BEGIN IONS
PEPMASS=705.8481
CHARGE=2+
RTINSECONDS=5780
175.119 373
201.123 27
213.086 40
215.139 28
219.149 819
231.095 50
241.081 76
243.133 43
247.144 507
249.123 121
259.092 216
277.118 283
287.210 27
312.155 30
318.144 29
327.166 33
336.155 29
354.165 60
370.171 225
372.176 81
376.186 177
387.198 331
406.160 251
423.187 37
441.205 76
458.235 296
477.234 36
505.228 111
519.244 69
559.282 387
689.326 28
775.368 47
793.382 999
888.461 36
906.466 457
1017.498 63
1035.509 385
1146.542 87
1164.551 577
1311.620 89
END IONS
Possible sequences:
  VFEELSFTAPDR (high)
Elemental formula: C64H95N15O21
Calculated monoisotopic mass: 1409.6827 Da
Share of listed intensity explained: 98%
Bond coverage: 9 of 11
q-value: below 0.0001
Organism: Ruegeria pomeroyi
Measured neutral mass: 1409.682 Da
Order taken from the database: S6-F7, P10-D11
Fragment matches:
175.119 y1
201.123 internal-LS
213.086 internal-PD
215.139 internal-EL-CO
219.149 a2
231.095 internal-EE-CO
241.081 internal-EE-H2O
243.133 internal-EL
247.144 b2
249.123 internal-FT
259.092 internal-EE
277.118 internal-FE
318.144 internal-SFT-H2O
336.155 internal-SFT
354.165 internal-EEL-H2O
370.171 y3-NH3
372.176 internal-EEL
376.186 b3
387.198 y3
406.160 internal-FEE
441.205 y4-NH3
458.235 y4
477.234 a4
505.228 b4
519.244 internal-FEEL
559.282 y5
689.326 y6-NH3
775.368 y7-H2O
793.382 y7
888.461 y8-H2O
906.466 y8
1017.498 y9-H2O
1035.509 y9
1146.542 y10-H2O
1164.551 y10
1311.620 y11

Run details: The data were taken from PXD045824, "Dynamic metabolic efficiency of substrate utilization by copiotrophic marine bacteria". Organisms in this study: Alteromonas macleodii and Ruegeria pomeroyi DSS-3. Recorded for this sample: strain: DSS-3; material: cells; medium: acetate. The enzyme used for digestion was trypsin. Acquisition instrument: Orbitrap Fusion.